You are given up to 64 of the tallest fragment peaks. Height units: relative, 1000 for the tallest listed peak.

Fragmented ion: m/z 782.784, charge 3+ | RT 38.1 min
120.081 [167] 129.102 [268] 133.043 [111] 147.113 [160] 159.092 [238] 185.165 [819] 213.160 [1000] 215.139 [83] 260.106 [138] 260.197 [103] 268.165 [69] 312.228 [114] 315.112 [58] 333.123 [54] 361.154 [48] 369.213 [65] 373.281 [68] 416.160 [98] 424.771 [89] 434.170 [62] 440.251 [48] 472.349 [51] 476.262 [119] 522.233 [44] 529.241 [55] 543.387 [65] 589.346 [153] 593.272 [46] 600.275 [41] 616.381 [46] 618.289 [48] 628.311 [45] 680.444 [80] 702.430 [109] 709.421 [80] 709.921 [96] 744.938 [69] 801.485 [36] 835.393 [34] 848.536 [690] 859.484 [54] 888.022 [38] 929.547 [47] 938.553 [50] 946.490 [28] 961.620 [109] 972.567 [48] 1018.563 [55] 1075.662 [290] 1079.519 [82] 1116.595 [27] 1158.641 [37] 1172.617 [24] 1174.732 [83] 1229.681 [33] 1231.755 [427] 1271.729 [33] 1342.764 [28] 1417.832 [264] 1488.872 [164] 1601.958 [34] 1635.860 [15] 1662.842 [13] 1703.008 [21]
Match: VLVC[Carbamidomethyl]TATLAWGVNLPAHAVIIK - 0.99
PTMs: carbamidomethylation on C4
Formula: C109H180N28O27S
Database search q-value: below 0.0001
Protein's organism: Homo sapiens
Neutral mass: 2345.330 Da
Order taken from the database: V1-L2, C4-A6, P15-A16
Fragment assignments: y1+ at 147.113, y2+ at 260.197, y3+ at 373.281, y4+ at 472.349, y5+ at 543.387, y6+ at 680.444, y8+ at 848.536, y8++ at 424.771, y9+ at 961.620, y10+ at 1075.662, y11+ at 1174.732, y12+ at 1231.755, y12++ at 616.381, y13+ at 1417.832, y13++ at 709.421, y14+ at 1488.872, y14++ at 744.938, y15+ at 1601.958, y15++ at 801.485, y16+ at 1703.008, b2+ at 213.160, b3+ at 312.228, b11+ at 1172.617, y1-H2O+ at 129.102, a2+ at 185.165, int TL at 215.139, int VC[Carbamidomethyl] at 260.106, int C[Carbamidomethyl]TA-H2O at 315.112, int C[Carbamidomethyl]TA at 333.123, int VC[Carbamidomethyl]T at 361.154, int C[Carbamidomethyl]TAT at 434.170, int PAHAV at 476.262, int PAHAVI at 589.346, imm C(cam) at 133.043, imm W at 159.092, y13++ iso1 at 709.921

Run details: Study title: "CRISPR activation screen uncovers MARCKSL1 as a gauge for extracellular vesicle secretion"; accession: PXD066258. Material from Homo sapiens was analysed. The peptides result from digestion with trypsin. These are HCD spectra.